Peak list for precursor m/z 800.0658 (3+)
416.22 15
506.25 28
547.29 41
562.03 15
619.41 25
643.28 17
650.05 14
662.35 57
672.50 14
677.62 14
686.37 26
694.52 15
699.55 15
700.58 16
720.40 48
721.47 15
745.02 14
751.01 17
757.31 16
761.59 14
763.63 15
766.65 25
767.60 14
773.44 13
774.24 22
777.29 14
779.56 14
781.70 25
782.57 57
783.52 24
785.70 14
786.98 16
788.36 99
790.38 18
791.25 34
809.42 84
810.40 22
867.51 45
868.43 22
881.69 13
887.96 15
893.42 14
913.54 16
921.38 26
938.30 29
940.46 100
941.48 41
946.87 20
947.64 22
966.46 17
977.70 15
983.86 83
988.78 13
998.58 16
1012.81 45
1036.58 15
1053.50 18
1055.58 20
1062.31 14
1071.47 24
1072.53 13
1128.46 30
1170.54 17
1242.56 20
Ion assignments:
y4: 506.25
y5 +L: 619.41
y6 +T: 720.40
y7 +F: 867.51
y8 +M: 998.58
y9 +G: 1055.58
y10 +D: 1170.54
y11++ +Q: 650.05
y12++ +T: 700.58
y13++ +T: 751.01
b12++: 672.50
b14++ +GM: 766.65
b17++ +FTL: 946.87
b19++ +TE: 1062.31
b6-H2O: 694.52
y20+++ or b14-H2O++: 757.31
y6 iso1: 721.47
y7 iso1: 868.43
What it could be:
- ELKIDIGETTQDGMFTLTETR (0.99)
Modified residues: none | Monoisotopic mass: 2397.1734 Da | Explained intensity: 23% | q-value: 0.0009 | Observed mass: 2397.176 Da | Residues whose order the peaks leave open: E1-E8, T18-E19, T20-R21

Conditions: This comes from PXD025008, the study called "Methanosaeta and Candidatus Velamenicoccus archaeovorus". The sample: run type: fraction series; organism: Methanosaeta and Candidatus Velamenicoccus archaeovorus (enrichment culture); material: cells; medium: methanogenic medium with limonene as carbon source; fraction: gel slice 10. Digested with trypsin. Precursors were fragmented using CID; instrument: LTQ Orbitrap Velos. Fragments were measured at unit resolution, so match them within 0.5 m/z.